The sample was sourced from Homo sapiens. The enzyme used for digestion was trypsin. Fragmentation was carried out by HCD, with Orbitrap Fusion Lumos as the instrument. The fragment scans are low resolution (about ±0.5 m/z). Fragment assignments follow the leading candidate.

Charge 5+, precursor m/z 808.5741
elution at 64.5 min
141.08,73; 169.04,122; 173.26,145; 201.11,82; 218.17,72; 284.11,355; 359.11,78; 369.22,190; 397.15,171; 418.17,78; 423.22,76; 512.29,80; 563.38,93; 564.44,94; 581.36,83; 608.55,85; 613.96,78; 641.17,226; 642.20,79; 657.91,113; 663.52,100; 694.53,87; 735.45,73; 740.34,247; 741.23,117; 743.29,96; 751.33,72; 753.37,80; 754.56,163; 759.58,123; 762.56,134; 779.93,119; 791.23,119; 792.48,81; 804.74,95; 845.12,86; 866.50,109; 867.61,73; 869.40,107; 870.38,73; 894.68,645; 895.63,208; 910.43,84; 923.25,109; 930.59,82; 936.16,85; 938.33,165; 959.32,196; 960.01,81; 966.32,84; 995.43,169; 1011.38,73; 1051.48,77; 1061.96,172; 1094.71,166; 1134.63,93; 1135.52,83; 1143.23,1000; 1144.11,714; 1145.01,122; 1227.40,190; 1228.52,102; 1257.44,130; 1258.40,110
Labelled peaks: 218.17 is y2; 418.17 is y4; 423.22 is b4-H2O; 512.29 is b5; 581.36 is y5; 641.17 is b6; 642.20 is b6 isotope; 663.52 is y18 3+; 740.34 is b7; 741.23 is b7 isotope; 762.56 is y21 3+; 792.48 is y14 2+; 869.40 is b8; 870.38 is b8 isotope; 894.68 is y25 3+; 938.33 is y26 3+; 966.32 is b9-NH3; 1061.96 is b20 2+; 1094.71 is y20 2+; 1143.23 is y21 2+; 1227.40 is b11; 1257.44 is y23 2+
Peptide matches:
* SHCIAEVENDEMPADLPSLAADFVESKDVCKNYAEAK	firm, 99%
Mods: none; Intensity explained: 43%; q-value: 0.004; From protein: Albumin (ALB, P02768); Taxon: Homo sapiens; Neutral mass: 4037.834 Da; Order not fixed by the main ion series: S1-A5, N9-E11, P13-A14, D15-L16, S18-L19, A21-F23, V24-N32, A34-E35, A36-K37